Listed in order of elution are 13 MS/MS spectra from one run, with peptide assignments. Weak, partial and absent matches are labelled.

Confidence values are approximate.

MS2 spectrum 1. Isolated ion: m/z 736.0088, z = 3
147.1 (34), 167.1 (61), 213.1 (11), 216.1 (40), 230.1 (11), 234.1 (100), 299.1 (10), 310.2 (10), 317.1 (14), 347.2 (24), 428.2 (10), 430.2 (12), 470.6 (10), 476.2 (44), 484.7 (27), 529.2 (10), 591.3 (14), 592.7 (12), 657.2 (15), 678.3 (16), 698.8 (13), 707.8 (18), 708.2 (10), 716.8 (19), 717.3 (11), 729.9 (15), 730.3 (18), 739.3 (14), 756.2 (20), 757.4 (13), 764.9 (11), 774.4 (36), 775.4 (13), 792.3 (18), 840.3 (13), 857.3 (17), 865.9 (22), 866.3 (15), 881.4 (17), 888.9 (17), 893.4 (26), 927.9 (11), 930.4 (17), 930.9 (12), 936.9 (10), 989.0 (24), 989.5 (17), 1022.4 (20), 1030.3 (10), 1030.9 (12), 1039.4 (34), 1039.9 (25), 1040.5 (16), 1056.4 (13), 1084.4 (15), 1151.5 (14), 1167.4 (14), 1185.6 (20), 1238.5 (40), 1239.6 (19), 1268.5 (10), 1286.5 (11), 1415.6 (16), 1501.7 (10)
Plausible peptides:
  KTSQLTDH[+57.0215]SEETNSDELSK [75%]
Assigned peaks: 147.1 is y1 | 213.1 is b2-NH3 | 216.1 is y2-H2O | 230.1 is b2 | 234.1 is y2 | 299.1 is b3-H2O | 317.1 is b3 | 347.2 is y3 | 428.2 is b4-NH3 | 476.2 is y4 | 484.7 is b8++ | 591.3 is y5 | 592.7 is b10++ | 657.2 is b11++ | 678.3 is y6 | 698.8 is b12-H2O++ | 707.8 is b12++ or y12-H2O++ | 716.8 is y12++ | 730.3 is precursor-H2O+++ | 764.9 is b13++ | 774.4 is b7 or y13++ | 792.3 is y7 | 865.9 is b15++ | 881.4 is y15++ | 893.4 is y8 | 930.4 is b16++ | 989.0 is y17++ | 1022.4 is y9 | 1030.3 is b18++ or y18-H2O++ | 1039.4 is y18++ | 1151.5 is y10 | 1238.5 is y11 | 1239.6 is y11 13C | 1415.6 is y12-NH3

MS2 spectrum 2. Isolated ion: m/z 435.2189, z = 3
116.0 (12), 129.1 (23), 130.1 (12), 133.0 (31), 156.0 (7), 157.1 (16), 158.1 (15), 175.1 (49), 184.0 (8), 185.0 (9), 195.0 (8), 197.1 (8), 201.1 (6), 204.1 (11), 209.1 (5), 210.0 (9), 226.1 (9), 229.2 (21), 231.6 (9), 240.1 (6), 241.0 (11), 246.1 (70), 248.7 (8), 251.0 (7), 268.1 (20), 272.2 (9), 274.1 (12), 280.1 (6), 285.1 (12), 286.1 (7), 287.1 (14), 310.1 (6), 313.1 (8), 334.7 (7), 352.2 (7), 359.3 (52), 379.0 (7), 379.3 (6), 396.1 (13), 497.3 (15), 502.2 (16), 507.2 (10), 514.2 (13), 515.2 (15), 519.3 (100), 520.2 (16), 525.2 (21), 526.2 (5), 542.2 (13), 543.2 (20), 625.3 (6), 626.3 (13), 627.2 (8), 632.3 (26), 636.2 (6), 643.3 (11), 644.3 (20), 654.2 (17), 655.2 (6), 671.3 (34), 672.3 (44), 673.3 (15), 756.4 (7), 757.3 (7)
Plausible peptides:
  Q[+0.9840]RQEELC[+57.0215]LAR [50%]
  QRQ[+0.9840]EELC[+57.0215]LAR [45%]
Assigned peaks under the best match: 157.1 is y1-H2O | 175.1 is y1 | 229.2 is y2-NH3 | 246.1 is y2 | 268.1 is b2-H2O | 272.2 is b4++ | 359.3 is y3 | 502.2 is y4-NH3 | 515.2 is a4 | 519.3 is y4 | 520.2 is y4 13C | 525.2 is b4-H2O | 543.2 is b4 | 632.3 is y5 | 654.2 is b5-H2O | 672.3 is b5 | 673.3 is b5 13C

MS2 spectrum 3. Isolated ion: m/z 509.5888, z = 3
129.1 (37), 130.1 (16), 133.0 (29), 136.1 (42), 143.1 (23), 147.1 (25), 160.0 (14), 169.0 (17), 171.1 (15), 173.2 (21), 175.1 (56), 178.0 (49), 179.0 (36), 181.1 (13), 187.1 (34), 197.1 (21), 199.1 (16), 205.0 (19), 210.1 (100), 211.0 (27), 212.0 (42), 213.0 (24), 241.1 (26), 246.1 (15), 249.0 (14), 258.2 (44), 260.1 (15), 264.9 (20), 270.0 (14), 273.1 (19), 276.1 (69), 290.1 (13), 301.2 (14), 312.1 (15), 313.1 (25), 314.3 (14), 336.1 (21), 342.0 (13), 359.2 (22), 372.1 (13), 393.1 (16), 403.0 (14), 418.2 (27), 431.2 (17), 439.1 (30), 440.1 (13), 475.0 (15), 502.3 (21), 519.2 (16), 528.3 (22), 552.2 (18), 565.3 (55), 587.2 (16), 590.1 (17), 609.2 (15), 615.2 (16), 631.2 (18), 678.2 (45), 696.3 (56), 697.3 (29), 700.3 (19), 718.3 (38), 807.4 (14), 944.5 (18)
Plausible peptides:
  [+57.0215]-KGVC[+57.0215]ESISGIYEK [65%]
  K[+57.0215]GVC[+57.0215]ESISGIYEK [5%]
Assigned peaks under the best match: 129.1 is y1-H2O | 136.1 is immonium Y | 147.1 is y1 | 258.2 is y2-H2O | 276.1 is y2 | 439.1 is y3 | 502.3 is b4 | 552.2 is y4 | 609.2 is y5 | 696.3 is y6 | 697.3 is y6 13C | 700.3 is b6-H2O | 718.3 is b6

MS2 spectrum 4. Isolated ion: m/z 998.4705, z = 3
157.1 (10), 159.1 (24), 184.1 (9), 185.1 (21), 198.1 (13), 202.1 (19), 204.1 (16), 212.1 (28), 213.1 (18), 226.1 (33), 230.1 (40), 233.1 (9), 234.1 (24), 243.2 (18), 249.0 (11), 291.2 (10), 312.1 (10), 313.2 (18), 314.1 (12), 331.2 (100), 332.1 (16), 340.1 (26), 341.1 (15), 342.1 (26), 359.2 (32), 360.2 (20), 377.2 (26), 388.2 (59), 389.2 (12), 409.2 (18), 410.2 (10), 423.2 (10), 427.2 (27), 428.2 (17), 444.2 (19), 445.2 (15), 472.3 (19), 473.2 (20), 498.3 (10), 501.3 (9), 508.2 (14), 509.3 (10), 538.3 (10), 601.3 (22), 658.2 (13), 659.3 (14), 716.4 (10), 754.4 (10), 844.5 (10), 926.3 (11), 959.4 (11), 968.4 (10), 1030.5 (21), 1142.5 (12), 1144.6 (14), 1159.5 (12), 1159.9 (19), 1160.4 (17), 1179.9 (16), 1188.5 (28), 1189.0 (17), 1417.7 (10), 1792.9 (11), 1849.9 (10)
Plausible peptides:
  QTFLEPQNSVSSEETD[+57.0215]DNKQNTLPSK [25%]
Assigned peaks: 202.1 is a2 | 212.1 is b2-H2O | 230.1 is b2 | 234.1 is y2 | 313.2 is y3-H2O | 331.2 is y3 | 359.2 is b3-H2O | 377.2 is b3 | 427.2 is y4-NH3 | 444.2 is y4 | 472.3 is b4-H2O | 473.2 is b4-NH3 | 601.3 is b5-H2O | 659.3 is y6 | 716.4 is b6 | 844.5 is b7 | 1144.6 is y10 | 1159.5 is b20-NH3++ or b20-H2O++ | 1188.5 is y21++ | 1417.7 is y12 | 1849.9 is y16 or b16

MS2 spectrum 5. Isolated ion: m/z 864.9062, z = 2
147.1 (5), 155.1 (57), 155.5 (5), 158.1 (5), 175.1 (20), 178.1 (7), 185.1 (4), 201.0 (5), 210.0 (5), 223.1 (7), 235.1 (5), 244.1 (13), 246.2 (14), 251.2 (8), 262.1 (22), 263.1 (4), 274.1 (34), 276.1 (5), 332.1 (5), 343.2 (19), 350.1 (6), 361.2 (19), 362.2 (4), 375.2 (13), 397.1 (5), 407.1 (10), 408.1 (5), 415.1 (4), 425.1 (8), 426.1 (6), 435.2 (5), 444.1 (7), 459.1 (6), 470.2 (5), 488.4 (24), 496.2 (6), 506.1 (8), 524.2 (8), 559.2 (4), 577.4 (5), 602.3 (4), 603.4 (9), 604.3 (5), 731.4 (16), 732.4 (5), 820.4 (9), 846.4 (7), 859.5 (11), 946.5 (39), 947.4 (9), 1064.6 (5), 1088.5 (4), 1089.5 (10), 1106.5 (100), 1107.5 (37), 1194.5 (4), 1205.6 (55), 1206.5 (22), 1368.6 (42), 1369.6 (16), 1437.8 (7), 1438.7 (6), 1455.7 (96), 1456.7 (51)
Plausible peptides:
  [+43.0058]-VMSYVC[+57.0215]SQQDILSR [70%]
Assigned peaks: 158.1 is y1-NH3 | 175.1 is y1 | 244.1 is y2-H2O | 246.2 is a2 | 262.1 is y2 | 274.1 is b2 | 343.2 is b3-H2O | 361.2 is b3 | 362.2 is b3 13C | 375.2 is y3 | 470.2 is y4-H2O | 488.4 is y4 | 496.2 is a4 | 506.1 is b4-H2O | 524.2 is b4 | 603.4 is y5 | 604.3 is y5 13C | 731.4 is y6 | 732.4 is y6 13C | 859.5 is y7 | 946.5 is y8 | 947.4 is y8 13C | 1088.5 is y9-H2O | 1089.5 is y9-NH3 | 1106.5 is y9 | 1107.5 is y9 13C | 1205.6 is y10 | 1206.5 is y10 13C | 1368.6 is y11 | 1369.6 is y11 13C | 1437.8 is y12-H2O | 1455.7 is y12 | 1456.7 is y12 13C

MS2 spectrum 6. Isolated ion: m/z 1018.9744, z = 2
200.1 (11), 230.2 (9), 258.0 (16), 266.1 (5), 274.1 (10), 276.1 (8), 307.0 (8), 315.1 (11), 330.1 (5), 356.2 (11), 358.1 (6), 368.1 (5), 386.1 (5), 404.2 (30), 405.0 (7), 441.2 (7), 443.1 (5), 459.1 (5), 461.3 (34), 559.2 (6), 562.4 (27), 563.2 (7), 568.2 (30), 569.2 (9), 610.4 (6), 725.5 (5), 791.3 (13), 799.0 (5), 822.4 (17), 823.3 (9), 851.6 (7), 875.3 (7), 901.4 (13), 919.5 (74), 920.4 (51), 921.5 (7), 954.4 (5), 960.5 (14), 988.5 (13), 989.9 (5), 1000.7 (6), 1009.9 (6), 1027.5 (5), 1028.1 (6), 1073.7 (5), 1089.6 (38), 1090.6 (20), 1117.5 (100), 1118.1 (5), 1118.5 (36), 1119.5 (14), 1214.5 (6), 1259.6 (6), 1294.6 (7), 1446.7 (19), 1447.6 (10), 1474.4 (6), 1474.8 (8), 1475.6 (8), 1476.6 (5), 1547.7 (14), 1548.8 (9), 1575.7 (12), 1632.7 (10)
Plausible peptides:
  AQRPDFC[+57.0215]LEPPYTGPC[+57.0215]K picked at isotope +1 [99%]
Formula: C89H134N24O27S2
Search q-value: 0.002
Assigned peaks: 200.1 is b2 | 307.0 is y2 | 356.2 is b3 | 386.1 is y3-H2O | 404.2 is y3 | 461.3 is y4 | 562.4 is y5 | 563.2 is y5 13C | 568.2 is b5 | 569.2 is b5 13C | 725.5 is y6 | 822.4 is y7 | 823.3 is y7 13C | 875.3 is b7 | 901.4 is y8-H2O | 919.5 is y8 | 920.4 is y8 13C | 960.5 is a8 | 988.5 is b8 | 1089.6 is a9 | 1117.5 is b9 | 1214.5 is b10 | 1294.6 is b11-NH3 | 1446.7 is a12 | 1474.8 is b12 | 1475.6 is b12 13C | 1547.7 is a13 | 1575.7 is b13 | 1632.7 is b14

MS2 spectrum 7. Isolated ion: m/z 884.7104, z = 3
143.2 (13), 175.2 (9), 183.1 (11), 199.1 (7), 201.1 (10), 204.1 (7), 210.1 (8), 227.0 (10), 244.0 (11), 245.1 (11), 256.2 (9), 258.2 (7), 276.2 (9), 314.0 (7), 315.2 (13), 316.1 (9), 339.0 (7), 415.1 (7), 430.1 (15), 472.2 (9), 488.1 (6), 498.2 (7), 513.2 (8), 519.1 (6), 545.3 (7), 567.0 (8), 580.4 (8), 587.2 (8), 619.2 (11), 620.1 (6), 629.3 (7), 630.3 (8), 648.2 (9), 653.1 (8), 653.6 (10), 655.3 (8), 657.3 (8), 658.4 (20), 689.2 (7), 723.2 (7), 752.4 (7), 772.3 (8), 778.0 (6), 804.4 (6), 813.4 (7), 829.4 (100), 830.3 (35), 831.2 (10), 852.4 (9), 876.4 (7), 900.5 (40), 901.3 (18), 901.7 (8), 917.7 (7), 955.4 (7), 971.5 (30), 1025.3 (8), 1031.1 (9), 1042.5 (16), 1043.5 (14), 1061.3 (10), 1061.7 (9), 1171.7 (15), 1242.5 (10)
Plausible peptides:
  MSC[+57.0215]VDINEC[+57.0215]D[+57.0215]EAEAAAPLC[+57.0215]VNAR [15%]
  MSC[+57.0215]VDINEC[+57.0215]DE[+57.0215]AEAAAPLC[+57.0215]VNAR [15%]
Assigned peaks under the best match: 201.1 is b2-H2O | 415.1 is y7++ | 619.2 is y5 | 772.3 is y14++ | 829.4 is y7 | 830.3 is y7 13C | 852.4 is y15++ | 900.5 is y8 | 901.3 is y8 13C | 971.5 is y9 | 1042.5 is y10 | 1242.5 is y12

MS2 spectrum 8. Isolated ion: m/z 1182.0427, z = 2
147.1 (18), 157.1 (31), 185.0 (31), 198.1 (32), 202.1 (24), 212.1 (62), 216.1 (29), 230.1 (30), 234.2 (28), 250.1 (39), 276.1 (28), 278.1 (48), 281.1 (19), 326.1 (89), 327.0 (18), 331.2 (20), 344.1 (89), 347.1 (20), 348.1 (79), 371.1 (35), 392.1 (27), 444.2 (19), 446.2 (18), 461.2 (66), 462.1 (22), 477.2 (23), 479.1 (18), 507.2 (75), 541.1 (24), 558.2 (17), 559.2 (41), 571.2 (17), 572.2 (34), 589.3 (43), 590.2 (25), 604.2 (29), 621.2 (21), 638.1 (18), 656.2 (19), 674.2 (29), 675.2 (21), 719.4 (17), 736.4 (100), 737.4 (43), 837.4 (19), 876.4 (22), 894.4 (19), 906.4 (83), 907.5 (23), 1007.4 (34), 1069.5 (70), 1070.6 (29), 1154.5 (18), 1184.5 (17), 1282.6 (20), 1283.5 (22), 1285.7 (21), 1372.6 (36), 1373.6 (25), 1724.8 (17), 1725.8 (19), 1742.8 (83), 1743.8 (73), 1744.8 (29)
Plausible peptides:
  [+57.0215]-ATNYNPGSESTDYGIFQINSK [70%]
Assigned peaks: 147.1 is y1 | 202.1 is a2 | 212.1 is b2-H2O | 216.1 is y2-H2O | 230.1 is b2 | 234.2 is y2 | 326.1 is b3-H2O | 331.2 is y3-NH3 | 344.1 is b3 | 348.1 is y3 | 444.2 is y4-NH3 | 461.2 is y4 | 462.1 is y4 13C | 479.1 is a4 | 507.2 is b4 | 571.2 is y5-H2O | 572.2 is y5-NH3 | 589.3 is y5 | 604.2 is b5-NH3 | 621.2 is b5 | 719.4 is y6-NH3 | 736.4 is y6 | 737.4 is y6 13C | 906.4 is y8 | 907.5 is y8 13C | 1069.5 is y9 | 1070.6 is y9 13C | 1184.5 is y10 | 1285.7 is y11 | 1372.6 is y12 | 1373.6 is y12 13C | 1724.8 is y16-H2O | 1742.8 is y16 | 1743.8 is y16 13C

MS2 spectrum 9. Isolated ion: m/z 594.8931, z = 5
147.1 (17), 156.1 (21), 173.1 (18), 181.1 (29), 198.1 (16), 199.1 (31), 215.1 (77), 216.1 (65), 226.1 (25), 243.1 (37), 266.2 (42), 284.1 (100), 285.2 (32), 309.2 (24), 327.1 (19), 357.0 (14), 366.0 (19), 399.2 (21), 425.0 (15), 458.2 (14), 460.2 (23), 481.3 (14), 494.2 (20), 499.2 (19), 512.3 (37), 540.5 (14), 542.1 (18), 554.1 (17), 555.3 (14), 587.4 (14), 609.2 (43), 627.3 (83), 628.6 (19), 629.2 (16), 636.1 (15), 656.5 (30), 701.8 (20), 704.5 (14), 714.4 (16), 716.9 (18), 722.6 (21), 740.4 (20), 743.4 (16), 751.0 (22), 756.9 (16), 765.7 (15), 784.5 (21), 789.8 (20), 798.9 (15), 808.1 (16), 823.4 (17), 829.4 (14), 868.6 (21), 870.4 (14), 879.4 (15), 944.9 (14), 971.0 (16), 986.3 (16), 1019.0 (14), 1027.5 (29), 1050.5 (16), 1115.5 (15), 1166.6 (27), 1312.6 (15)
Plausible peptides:
  IESQEN[+0.9840]SKLSQEFHSLEDKLDLDHK [75%]
  IESQ[+0.9840]ENSKLSQEFHSLEDKLDLDHK [10%]
  IESQENSKLSQEFHSLEDKLDLDHK picked at isotope +1 [5%]
Assigned peaks under the best match: 147.1 is y1 | 215.1 is a2 | 243.1 is b2 | 266.2 is y2-H2O | 284.1 is y2 | 399.2 is y3 | 458.2 is b4 | 512.3 is y4 | 587.4 is b5 | 627.3 is y5 | 740.4 is y6 | 798.9 is y13++ | 868.6 is y7 | 971.0 is y16++ | 1027.5 is y17++ | 1312.6 is y11

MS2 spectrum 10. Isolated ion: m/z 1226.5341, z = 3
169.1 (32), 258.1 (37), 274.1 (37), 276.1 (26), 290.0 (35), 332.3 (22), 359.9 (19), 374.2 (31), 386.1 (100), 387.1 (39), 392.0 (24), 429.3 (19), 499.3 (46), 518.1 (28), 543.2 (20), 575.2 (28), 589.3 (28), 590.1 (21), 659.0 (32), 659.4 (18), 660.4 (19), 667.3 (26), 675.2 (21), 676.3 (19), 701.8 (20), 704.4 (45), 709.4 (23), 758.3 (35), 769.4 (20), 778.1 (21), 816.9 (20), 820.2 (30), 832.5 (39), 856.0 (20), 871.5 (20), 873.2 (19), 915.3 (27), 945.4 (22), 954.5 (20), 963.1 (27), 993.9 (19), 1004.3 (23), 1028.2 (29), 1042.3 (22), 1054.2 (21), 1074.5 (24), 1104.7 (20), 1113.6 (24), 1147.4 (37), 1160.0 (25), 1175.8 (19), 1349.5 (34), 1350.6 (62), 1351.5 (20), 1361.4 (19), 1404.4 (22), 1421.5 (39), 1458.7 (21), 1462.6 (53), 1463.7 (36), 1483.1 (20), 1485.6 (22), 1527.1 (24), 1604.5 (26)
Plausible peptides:
  PVPC[+57.0215]QIC[+57.0215]VC[+57.0215]DNGNVLC[+57.0215]DDVIC[+57.0215]DELKDC[+57.0215]PNAK [90%]
Formula: C148H241N43O54S6
Precursor mass error: +1.3 ppm
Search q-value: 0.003
Assigned peaks: 169.1 is a2 | 276.1 is b3-H2O | 332.3 is y3 | 429.3 is y4 | 589.3 is y5 | 667.3 is a6 | 704.4 is y6 | 832.5 is y7 | 945.4 is y8 | 954.5 is b8 | 1074.5 is y9 | 1349.5 is y11 | 1462.6 is y12 | 1463.7 is y12 13C | 1483.1 is y25-H2O++

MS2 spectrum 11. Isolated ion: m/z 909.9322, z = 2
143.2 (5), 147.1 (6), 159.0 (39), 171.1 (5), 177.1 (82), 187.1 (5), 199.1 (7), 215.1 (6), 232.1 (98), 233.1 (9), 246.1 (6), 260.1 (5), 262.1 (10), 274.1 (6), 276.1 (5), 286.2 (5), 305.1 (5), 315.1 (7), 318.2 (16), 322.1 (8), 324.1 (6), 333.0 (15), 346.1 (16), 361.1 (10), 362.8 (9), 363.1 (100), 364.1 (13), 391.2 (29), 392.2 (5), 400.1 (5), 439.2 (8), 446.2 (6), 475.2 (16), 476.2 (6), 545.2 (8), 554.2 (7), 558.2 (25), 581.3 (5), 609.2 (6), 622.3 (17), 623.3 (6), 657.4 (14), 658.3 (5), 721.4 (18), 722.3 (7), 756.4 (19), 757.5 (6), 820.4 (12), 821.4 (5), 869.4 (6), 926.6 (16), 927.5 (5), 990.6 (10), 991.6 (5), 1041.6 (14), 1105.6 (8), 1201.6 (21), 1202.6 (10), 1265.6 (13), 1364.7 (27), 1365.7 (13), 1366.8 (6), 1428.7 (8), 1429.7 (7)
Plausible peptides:
  [+57.0215]-FWYC[+57.0215]DGIVVM[+15.9949]NTLK [70%]
Assigned peaks: 147.1 is y1 | 159.0 is immonium W | 177.1 is a1 | 260.1 is y2 | 361.1 is y3 | 363.1 is a2 | 391.2 is b2 | 392.2 is b2 13C | 475.2 is y4 | 476.2 is y4 13C | 554.2 is b3 | 622.3 is y5 | 623.3 is y5 13C | 721.4 is y6 | 722.3 is y6 13C | 820.4 is y7 | 821.4 is y7 13C | 990.6 is y9 | 991.6 is y9 13C | 1105.6 is y10 | 1265.6 is y11 | 1428.7 is y12 | 1429.7 is y12 13C

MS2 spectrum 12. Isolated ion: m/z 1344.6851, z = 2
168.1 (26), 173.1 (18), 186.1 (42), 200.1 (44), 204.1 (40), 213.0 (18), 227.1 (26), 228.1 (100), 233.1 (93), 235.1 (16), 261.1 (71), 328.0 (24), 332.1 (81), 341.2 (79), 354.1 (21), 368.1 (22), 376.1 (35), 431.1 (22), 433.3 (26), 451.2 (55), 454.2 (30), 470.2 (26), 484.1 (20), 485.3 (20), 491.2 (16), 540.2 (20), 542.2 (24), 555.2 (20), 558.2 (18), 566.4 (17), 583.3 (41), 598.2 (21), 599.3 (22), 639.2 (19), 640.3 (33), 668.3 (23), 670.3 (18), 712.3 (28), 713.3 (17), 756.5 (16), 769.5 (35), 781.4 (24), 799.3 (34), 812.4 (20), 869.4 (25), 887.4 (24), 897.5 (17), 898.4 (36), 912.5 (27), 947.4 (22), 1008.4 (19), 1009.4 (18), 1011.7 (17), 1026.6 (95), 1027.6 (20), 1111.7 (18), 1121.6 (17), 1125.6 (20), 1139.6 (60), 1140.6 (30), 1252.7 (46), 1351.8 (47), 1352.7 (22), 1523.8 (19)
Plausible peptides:
  NIILEEGKEILVGDVGQTVDDPYAT [99%]
Formula: C118H190N28O43
Precursor mass error: +0.6 ppm
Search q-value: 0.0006
Assigned peaks: 173.1 is y2-H2O | 200.1 is a2 | 228.1 is b2 | 341.2 is b3 | 354.1 is y3 | 433.3 is y4-H2O | 451.2 is y4 | 454.2 is b4 | 566.4 is b5-NH3 or y5 | 583.3 is b5 | 712.3 is b6 | 713.3 is b6 13C | 769.5 is b7 | 897.5 is b8 | 1008.4 is b9-H2O | 1026.6 is b9 | 1027.6 is b9 13C | 1111.7 is a10 | 1121.6 is b10-H2O | 1139.6 is b10 | 1140.6 is b10 13C | 1252.7 is b11 | 1351.8 is b12 | 1352.7 is b12 13C | 1523.8 is b14

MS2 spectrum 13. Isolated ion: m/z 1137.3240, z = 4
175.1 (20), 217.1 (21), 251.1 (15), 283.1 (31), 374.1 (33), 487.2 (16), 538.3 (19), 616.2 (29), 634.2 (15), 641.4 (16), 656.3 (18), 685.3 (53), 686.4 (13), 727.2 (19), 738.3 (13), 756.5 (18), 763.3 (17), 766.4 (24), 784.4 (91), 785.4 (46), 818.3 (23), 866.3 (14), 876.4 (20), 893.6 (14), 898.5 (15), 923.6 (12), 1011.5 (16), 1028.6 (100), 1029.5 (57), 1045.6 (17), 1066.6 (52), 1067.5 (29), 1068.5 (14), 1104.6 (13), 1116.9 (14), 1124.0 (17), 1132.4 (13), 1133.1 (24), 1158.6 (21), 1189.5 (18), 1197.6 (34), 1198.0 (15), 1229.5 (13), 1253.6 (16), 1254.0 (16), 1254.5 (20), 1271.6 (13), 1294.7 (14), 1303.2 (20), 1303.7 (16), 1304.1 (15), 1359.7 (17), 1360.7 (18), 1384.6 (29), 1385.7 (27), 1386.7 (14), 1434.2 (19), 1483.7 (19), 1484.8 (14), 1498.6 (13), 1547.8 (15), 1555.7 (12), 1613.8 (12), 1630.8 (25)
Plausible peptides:
  LHTDAFVPGQPFELQFLVLENEYQVFVNN[+0.9840]KPIC[+57.0215]QFAHR [35%]
  LHTDAFVPGQPFELQFLVLENEYQ[+0.9840]VFVNNKPIC[+57.0215]QFAHR [15%]
  LHTDAFVPGQPFELQFLVLENEYQVFVN[+0.9840]NKPIC[+57.0215]QFAHR [15%]
  LHTDAFVPGQPFELQFLVLEN[+0.9840]EYQVFVNNKPIC[+57.0215]QFAHR [15%]
Assigned peaks under the best match: 175.1 is y1 | 251.1 is b2 | 538.3 is b5 | 641.4 is y5-NH3 | 685.3 is b6 | 686.4 is b6 13C | 766.4 is b7-H2O | 784.4 is b7 | 785.4 is b7 13C | 818.3 is y6 | 1011.5 is y8-NH3 or y16++ | 1028.6 is y8 | 1029.5 is y8 13C | 1066.6 is b10 | 1067.5 is b10 13C | 1197.6 is y19++ | 1253.6 is y10-H2O | 1271.6 is y10 | 1294.7 is y21-H2O++ | 1303.7 is y21++ | 1385.7 is y11 | 1386.7 is y11 13C | 1434.2 is y23++ | 1613.8 is y13-H2O

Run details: Cleaved with trypsin. Fragmentation by HCD. MS2 resolution: low (0.5 m/z tolerance).